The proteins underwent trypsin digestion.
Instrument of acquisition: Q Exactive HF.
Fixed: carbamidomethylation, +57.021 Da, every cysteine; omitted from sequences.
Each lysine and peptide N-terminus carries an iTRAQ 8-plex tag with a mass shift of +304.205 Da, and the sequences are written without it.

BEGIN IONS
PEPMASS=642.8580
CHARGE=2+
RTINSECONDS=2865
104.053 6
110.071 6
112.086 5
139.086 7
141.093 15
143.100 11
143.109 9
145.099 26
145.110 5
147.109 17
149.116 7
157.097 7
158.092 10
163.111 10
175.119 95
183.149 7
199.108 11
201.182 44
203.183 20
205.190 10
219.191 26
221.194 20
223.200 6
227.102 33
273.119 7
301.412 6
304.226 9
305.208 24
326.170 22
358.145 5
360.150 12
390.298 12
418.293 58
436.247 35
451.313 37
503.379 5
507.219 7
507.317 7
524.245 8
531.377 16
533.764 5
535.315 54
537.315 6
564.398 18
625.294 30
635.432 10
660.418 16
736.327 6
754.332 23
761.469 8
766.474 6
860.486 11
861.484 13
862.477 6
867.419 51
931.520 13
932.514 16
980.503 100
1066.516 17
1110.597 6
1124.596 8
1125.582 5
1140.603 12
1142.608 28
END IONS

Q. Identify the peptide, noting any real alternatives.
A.
* LLETFSDR: confident, 98%

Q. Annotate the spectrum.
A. 175.119 y1, 524.245 y4, 625.294 y5, 754.332 y6, 867.419 y7, 418.293 b1, 531.377 b2, 660.418 b3, 761.469 b4, 1110.597 b7, 158.092 y1-NH3, 273.119 y2-NH3, 360.150 y3-NH3, 507.219 y4-NH3, 736.327 y6-H2O, 390.298 a1, 503.379 a2, 112.086 immonium R-NH3

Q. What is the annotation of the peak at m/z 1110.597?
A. The ion b7 accounts for m/z 1110.597: the first 7 residues (LLETFSD), charge 1+.

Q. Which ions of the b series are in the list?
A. b1, b2, b3, b4 and b7.

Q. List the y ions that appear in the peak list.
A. y1, y4, y5, y6 and y7.